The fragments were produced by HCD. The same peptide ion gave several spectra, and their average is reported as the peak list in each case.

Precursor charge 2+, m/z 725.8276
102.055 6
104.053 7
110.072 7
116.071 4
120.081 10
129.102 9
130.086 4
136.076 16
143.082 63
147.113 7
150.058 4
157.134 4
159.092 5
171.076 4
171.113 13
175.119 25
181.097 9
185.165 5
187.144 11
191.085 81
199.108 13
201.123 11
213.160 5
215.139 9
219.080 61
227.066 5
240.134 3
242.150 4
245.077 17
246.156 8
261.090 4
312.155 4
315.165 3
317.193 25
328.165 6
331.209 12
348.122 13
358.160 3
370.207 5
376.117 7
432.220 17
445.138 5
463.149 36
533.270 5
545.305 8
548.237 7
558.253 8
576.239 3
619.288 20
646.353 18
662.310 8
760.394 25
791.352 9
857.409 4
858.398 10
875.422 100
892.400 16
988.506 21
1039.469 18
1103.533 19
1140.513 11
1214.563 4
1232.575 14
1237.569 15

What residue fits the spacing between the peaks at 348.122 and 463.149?
Difference 115.027, in line with aspartate (D) (residue mass 115.027).

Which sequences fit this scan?
SMEDIN(deam)NTIDAAR, fairly high, 95%

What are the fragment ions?
102.055 Imm-E; 104.053 Imm-M; 143.082 int AA; 175.119 y1; 187.144 int TI-CO; 191.085 a2; 215.139 int TI; 219.080 b2; 227.066 int ED-H2O; 245.077 int ED; 246.156 y2; 261.090 int ME; 315.165 y6-NH3^2; 317.193 y3; 348.122 b3; 358.160 int EDI; 376.117 int MED; 432.220 y4; 445.138 b4-H2O; 463.149 b4; 545.305 y5; 548.237 a5; 576.239 b5; 646.353 y6; 760.394 y7; 857.409 y8-H2O; 858.398 y8-NH3; 875.422 y8; 988.506 y9; 1103.533 y10; 1214.563 y11-H2O; 1232.575 y11